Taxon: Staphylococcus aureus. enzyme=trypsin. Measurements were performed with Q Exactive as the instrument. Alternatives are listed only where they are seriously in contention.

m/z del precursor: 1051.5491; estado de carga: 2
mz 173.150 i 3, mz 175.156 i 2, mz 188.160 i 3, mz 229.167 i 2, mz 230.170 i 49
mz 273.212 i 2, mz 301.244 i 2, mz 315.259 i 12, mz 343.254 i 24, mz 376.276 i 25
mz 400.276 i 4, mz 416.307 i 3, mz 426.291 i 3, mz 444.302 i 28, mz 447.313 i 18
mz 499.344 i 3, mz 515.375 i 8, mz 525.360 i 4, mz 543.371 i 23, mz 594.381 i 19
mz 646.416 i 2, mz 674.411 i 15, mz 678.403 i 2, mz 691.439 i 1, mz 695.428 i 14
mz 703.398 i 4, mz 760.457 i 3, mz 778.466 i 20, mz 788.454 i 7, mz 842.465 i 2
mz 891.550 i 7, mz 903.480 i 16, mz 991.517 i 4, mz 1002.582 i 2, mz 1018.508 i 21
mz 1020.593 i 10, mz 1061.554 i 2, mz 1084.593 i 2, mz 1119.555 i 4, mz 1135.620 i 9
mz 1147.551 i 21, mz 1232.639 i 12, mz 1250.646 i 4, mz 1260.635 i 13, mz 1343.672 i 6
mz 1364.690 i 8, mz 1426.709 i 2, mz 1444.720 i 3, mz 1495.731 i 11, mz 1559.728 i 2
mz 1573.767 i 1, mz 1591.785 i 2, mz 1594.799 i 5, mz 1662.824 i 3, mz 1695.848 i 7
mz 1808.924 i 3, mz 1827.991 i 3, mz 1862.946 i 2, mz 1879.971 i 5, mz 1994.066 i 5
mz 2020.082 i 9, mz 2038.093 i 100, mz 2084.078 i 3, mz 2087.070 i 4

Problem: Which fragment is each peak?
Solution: y1 at 376.276, y2 at 447.313, y3 at 594.381, y4 at 695.428, y5 at 842.465, y7 at 1084.593, y11 at 1559.728, b1 at 343.254, b2 at 444.302, b3 at 543.371, b4 at 674.411, b5 at 788.454, b6 at 903.480, b7 at 1018.508, b8 at 1147.551, b9 at 1260.635, y4-17 at 678.403, y5-64 at 778.466, y6-64 at 891.550, y7-64 at 1020.593, y8-64 at 1135.620, y9-64 at 1250.646, y10-64 at 1364.690, y11-64 at 1495.731, y12-64 at 1594.799, y13-64 at 1695.848, b2-18 at 426.291, b3-18 at 525.360, b10-64 at 1343.672, b11-64 at 1444.720, b12-64 at 1591.785, b13-64 at 1662.824, a1 at 315.259, a2 at 416.307, a3 at 515.375, a4 at 646.416, a5 at 760.457, a8 at 1119.555, a9 at 1232.639, cleaved tag at 230.170

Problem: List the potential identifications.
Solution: {"(+229.16)-LTVMNDDEIM(+15.99)TFAK(+229.16)": 0.99}